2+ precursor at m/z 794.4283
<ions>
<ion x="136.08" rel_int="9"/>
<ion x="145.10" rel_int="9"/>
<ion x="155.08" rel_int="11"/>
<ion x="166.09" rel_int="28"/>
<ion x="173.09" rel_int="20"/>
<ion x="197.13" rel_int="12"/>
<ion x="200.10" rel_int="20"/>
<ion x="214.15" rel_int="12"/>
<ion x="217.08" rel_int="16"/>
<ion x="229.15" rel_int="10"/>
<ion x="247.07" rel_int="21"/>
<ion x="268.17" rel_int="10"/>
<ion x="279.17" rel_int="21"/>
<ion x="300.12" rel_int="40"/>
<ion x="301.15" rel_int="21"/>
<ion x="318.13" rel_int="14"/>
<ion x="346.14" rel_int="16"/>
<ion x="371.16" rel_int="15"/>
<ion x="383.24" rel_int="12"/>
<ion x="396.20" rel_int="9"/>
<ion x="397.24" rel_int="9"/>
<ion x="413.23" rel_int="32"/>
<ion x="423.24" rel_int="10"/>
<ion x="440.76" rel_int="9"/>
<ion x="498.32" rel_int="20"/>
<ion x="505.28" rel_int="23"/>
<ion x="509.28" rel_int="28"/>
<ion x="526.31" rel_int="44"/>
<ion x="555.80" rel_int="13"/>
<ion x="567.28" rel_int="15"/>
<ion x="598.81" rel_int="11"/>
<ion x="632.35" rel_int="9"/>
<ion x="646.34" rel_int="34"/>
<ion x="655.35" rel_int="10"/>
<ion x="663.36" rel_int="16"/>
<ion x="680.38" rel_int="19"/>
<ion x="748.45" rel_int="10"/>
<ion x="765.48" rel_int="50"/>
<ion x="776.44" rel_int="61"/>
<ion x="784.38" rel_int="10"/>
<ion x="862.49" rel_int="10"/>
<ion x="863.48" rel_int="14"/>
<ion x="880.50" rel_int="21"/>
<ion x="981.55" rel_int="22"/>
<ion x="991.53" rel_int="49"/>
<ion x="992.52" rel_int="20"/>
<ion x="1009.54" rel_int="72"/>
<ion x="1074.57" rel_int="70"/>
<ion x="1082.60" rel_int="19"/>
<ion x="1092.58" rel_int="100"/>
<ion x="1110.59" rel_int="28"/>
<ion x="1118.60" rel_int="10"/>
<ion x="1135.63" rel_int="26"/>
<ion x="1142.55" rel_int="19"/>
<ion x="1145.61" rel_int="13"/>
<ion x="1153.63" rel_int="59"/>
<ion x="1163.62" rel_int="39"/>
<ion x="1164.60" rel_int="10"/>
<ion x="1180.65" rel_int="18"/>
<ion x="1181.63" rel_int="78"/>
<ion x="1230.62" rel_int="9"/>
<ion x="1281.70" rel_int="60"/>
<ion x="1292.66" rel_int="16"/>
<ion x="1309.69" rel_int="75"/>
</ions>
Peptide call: QQRLPGISETAQIF
Reliability: firm
Modifications: none | Precursor mass error: +0.2 ppm | Explained intensity: 76% | From protein: Succinate dehydrogenase [ubiquinone] flavoprotein subunit, mitochondrial (sdha-2, O44954) | Protein's organism: Caenorhabditis elegans | Residues the ladder does not order: Q1-R3, P5-G6
Peak identities: [(145.10, "internal TA-CO"), (155.08, "internal PG"), (166.09, "y1+"), (173.09, "internal TA"), (200.10, "internal AQ"), (217.08, "internal SE"), (268.17, "internal LPG"), (279.17, "y2+"), (300.12, "internal SET-H2O"), (301.15, "internal TAQ"), (318.13, "internal SET"), (396.20, "b3-NH3+"), (397.24, "b7++"), (413.23, "b3+"), (440.76, "b8++"), (498.32, "a4+"), (505.28, "b9++"), (509.28, "b4-NH3+"), (526.31, "b4+"), (555.80, "b10++"), (646.34, "b12-H2O++"), (655.35, "b12++"), (663.36, "b6-NH3+"), (680.38, "b6+"), (776.44, "b7-NH3+"), (862.49, "b8-H2O+"), (863.48, "b8-NH3+"), (880.50, "b8+"), (981.55, "a9+"), (991.53, "b9-H2O+"), (992.52, "b9-NH3+"), (1009.54, "b9+"), (1082.60, "a10+"), (1092.58, "b10-H2O+"), (1110.59, "b10+"), (1153.63, "a11+"), (1163.62, "b11-H2O+"), (1164.60, "b11-NH3+"), (1181.63, "b11+"), (1281.70, "a12+"), (1292.66, "b12-NH3+"), (1309.69, "b12+")]

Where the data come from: The specimen is from Caenorhabditis elegans. The sample: strain: syp-4::ha(ie29); gfp::cosa-1(meIs8); genotype: HA-tagged SYP-4, GFP-tagged COSA-1; material: meiotic nuclei from germline; time: young adult (48 hours after L1); medium: peptone-enriched nematode growth medium with E. coli OP50; treatment: bait: anti-HA antibody (SYP-4::HA); extract: anti-HA immunoprecipitation, in-gel digestion. Cleaved with chymotrypsin.